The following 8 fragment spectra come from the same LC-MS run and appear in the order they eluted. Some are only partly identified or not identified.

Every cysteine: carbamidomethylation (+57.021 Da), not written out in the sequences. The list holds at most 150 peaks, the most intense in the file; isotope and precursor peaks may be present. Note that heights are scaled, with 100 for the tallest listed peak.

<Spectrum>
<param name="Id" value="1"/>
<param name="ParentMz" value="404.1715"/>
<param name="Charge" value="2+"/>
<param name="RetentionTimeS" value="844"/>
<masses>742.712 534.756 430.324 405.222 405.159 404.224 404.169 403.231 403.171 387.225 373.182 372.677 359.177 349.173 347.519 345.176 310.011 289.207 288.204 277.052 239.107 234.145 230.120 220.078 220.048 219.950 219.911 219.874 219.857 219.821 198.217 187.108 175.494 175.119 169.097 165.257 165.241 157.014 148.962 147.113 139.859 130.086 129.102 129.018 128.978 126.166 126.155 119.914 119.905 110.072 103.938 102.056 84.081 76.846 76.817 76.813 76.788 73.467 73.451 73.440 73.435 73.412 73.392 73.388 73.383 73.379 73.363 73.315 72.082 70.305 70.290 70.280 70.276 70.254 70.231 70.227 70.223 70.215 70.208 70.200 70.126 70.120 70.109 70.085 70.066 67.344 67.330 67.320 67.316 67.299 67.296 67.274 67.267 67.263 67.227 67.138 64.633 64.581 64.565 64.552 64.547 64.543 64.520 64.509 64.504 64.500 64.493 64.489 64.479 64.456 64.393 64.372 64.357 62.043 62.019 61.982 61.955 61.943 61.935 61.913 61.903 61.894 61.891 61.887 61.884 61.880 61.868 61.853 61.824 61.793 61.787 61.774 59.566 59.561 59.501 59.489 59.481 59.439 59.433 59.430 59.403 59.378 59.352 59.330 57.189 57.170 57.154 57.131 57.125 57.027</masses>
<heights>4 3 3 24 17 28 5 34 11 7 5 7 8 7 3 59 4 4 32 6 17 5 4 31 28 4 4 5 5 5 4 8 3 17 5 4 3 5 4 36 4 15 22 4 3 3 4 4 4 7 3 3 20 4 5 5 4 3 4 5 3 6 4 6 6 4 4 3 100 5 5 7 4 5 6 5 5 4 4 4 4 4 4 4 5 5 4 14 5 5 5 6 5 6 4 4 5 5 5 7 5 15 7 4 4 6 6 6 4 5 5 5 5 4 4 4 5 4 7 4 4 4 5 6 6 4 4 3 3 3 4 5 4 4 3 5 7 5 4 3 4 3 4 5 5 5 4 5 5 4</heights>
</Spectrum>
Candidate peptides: no reliable match

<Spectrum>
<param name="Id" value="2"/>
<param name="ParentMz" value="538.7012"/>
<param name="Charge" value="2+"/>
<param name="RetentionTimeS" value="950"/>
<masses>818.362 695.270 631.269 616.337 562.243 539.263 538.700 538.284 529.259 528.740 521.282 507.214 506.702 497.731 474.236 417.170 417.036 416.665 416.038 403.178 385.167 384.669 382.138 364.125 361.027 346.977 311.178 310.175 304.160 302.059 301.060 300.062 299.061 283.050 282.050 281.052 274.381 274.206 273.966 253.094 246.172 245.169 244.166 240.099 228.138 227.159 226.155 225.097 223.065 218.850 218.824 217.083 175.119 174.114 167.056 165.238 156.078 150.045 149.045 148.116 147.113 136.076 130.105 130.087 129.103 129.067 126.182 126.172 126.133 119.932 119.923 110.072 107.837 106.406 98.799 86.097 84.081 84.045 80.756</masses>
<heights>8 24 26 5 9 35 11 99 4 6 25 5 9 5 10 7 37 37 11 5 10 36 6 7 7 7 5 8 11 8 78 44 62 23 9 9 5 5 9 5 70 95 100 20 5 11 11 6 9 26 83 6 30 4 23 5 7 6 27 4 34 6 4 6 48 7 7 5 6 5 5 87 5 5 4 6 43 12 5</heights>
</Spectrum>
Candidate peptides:
- DEHDEM[+15.9949]ER - tentative
Peak labels: Imm-E-H2O 84.045; Imm-H 110.072; y(1)+ 175.119; a(2)+ 217.083; y(2)+ 304.160; b(3)-H2O+ 364.125; b(3)+ 382.138; y(6)-CH4SO++ 384.669; y(6)-CH4SO++ isotope 385.167; y(6)++ 416.665; y(6)++ isotope 417.170; precursor-CH4SO++ 506.702; precursor++ 538.700; y(5)-CH4SO+ 631.269; y(5)+ 695.270

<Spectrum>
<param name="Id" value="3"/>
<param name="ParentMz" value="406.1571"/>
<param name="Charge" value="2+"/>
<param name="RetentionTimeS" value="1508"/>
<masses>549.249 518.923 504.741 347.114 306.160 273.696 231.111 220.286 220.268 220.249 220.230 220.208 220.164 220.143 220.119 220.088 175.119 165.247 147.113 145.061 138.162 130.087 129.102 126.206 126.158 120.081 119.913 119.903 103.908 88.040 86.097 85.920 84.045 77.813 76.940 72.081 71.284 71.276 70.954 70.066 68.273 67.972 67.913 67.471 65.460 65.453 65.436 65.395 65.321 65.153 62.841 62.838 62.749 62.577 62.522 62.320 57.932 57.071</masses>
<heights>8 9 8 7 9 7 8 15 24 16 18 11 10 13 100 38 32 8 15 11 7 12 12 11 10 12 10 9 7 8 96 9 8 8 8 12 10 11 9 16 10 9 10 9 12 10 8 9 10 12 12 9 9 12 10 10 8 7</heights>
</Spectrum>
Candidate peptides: not identified

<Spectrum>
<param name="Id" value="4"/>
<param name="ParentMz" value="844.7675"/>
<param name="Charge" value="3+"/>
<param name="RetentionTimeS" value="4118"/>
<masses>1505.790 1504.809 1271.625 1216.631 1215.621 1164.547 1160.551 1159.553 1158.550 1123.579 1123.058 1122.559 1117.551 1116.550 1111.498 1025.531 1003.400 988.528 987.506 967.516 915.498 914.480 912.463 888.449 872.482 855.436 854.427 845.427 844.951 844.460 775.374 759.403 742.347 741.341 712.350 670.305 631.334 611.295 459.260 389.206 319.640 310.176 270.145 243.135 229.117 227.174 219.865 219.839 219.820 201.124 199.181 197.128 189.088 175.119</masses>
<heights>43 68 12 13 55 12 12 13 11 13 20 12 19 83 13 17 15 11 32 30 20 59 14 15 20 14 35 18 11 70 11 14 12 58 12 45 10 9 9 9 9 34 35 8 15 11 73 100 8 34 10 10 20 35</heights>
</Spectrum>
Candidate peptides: no reliable match

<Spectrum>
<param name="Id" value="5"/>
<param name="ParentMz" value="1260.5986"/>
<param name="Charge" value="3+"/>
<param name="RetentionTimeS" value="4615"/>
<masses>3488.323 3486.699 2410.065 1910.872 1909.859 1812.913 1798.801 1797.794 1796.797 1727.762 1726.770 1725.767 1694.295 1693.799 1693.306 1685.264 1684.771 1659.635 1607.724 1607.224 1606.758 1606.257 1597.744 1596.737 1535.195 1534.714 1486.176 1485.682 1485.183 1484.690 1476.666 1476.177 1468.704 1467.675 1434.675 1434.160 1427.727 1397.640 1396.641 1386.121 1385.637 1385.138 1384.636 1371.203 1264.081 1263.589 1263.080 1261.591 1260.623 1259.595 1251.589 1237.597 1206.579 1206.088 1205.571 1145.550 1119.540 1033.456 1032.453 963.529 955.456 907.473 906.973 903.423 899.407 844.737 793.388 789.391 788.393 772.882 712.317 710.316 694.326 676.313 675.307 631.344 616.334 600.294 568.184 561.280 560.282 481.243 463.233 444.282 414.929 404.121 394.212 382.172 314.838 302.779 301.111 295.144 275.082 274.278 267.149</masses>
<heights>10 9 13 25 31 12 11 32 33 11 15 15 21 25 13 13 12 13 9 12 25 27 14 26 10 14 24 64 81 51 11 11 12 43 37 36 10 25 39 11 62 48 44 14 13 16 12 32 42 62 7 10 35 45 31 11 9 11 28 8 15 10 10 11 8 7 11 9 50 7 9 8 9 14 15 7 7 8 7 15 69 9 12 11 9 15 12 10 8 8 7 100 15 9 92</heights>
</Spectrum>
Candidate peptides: no reliable match

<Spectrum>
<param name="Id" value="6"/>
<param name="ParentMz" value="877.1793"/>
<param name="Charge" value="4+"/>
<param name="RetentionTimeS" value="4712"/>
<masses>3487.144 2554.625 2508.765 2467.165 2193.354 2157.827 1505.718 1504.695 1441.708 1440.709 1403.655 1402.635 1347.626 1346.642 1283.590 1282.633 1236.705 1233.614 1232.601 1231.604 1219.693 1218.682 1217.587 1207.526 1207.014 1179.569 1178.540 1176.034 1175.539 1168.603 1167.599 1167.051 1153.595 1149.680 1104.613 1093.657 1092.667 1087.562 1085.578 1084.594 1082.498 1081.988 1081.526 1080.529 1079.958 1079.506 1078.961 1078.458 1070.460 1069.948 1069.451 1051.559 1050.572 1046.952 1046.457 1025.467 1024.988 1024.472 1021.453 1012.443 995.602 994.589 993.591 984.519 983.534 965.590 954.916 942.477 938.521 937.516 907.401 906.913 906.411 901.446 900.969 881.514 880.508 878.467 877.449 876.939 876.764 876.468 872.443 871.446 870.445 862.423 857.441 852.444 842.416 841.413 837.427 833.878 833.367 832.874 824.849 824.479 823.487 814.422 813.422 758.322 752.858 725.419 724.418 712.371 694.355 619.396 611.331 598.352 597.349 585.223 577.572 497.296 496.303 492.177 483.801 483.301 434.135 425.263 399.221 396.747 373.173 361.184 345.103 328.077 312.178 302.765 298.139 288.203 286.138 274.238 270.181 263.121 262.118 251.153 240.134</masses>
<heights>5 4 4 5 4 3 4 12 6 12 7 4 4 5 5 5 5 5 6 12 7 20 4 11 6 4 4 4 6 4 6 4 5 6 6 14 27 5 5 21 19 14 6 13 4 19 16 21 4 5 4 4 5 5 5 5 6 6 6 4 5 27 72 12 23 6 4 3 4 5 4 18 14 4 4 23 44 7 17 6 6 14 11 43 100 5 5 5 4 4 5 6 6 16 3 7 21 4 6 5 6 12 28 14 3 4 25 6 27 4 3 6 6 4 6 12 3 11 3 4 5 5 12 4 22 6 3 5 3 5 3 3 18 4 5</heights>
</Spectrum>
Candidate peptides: no reliable match

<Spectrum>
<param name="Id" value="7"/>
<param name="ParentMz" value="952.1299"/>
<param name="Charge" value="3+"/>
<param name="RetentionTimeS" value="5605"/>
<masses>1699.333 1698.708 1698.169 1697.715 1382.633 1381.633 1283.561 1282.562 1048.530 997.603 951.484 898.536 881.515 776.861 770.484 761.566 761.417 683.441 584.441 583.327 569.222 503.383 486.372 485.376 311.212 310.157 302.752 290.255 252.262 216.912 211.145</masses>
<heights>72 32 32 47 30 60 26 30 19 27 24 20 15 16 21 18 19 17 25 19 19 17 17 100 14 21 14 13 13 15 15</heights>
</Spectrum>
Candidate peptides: no peptide assigned

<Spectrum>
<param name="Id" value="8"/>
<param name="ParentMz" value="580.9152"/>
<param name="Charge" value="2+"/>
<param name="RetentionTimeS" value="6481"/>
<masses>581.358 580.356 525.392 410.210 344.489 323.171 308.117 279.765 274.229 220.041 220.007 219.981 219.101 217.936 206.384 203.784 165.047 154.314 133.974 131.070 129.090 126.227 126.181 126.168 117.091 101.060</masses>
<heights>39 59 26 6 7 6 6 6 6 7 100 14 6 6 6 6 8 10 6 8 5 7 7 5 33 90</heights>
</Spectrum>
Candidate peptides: unknown

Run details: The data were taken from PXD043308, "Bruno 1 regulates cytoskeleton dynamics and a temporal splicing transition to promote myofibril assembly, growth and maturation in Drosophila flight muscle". The sample was obtained from Drosophila melanogaster. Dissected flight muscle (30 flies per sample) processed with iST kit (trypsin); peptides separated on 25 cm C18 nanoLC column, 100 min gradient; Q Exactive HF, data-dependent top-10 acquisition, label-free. Conditions of this sample: material: flight muscle. Protease used: trypsin. Measured on Q Exactive HF (HCD).